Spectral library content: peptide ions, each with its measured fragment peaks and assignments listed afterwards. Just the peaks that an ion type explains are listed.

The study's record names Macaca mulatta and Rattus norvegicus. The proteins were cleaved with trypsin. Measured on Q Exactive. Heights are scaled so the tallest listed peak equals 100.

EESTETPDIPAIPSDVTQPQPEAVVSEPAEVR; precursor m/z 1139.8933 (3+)
picco 274.1844 int. 8 y2
picco 282.1061 int. 3 int. PSD-H2O
picco 282.1776 int. 5 int. IPA
picco 298.1365 int. 6 int. PEA
picco 300.1157 int. 13 int. PSD
picco 314.1296 int. 3 int. TPD
picco 326.1674 int. 7 int. PDI
picco 397.2047 int. 5 int. DIPA
picco 399.1821 int. 13 int. PSDV
picco 429.1559 int. 3 b4-H2O
picco 494.2563 int. 7 int. PDIPA
picco 500.2295 int. 6 int. PSDVT
picco 558.1972 int. 3 b5-H2O
picco 571.3135 int. 31 y5
picco 581.2874 int. 4 int. PAIPSD
picco 607.3393 int. 7 int. PDIPAI
picco 622.3130 int. 3 int. PQPEAV
picco 628.2866 int. 25 int. PSDVTQ
picco 641.8278 int. 6 y12²⁺
picco 659.2444 int. 12 b6-H2O
picco 677.2542 int. 7 b6
picco 700.3553 int. 6 y6
picco 787.3855 int. 21 y7
picco 886.4534 int. 22 y8
picco 909.4576 int. 13 y17-H2O²⁺
picco 984.4054 int. 16 b9-H2O
picco 985.5221 int. 8 y9
picco 1002.4152 int. 20 b9
picco 1056.5610 int. 11 y10
picco 1059.5157 int. 3 y20-NH3²⁺
picco 1068.0239 int. 15 y20²⁺
picco 1170.5032 int. 5 b11
picco 1208.6167 int. 7 y23²⁺
picco 1265.5850 int. 6 b12-H2O
picco 1282.6519 int. 69 y12
picco 1410.7095 int. 4 y13
picco 1507.7603 int. 100 y14
picco 1635.8184 int. 6 y15
picco 1736.8673 int. 11 y16
picco 2135.0479 int. 9 y20
How sure: very high

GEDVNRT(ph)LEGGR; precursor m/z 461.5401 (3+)
picco 102.0548 int. 32 imm(E)
picco 112.0864 int. 13 imm(R-NH3)
picco 158.0918 int. 11 y1-NH3
picco 159.0755 int. 65 a2
picco 175.1182 int. 24 y1
picco 187.0703 int. 42 b2
picco 272.1326 int. 6 y3-NH3
picco 289.1601 int. 29 y3
picco 302.0964 int. 15 b3
picco 385.7129 int. 6 y7-H3PO4²⁺
picco 400.1879 int. 5 y4-H2O
picco 418.2007 int. 18 y4
picco 434.2209 int. 8 b8-H3PO4²⁺
picco 442.7363 int. 30 y8-H3PO4²⁺
picco 491.7248 int. 11 y8²⁺
picco 492.2725 int. 31 y9-H3PO4²⁺
picco 531.2852 int. 13 y5
picco 549.7833 int. 100 y10-H3PO4²⁺
picco 598.7679 int. 14 y10²⁺
picco 614.3206 int. 12 y6-H3PO4
picco 867.4282 int. 7 b8-H3PO4
How sure: very high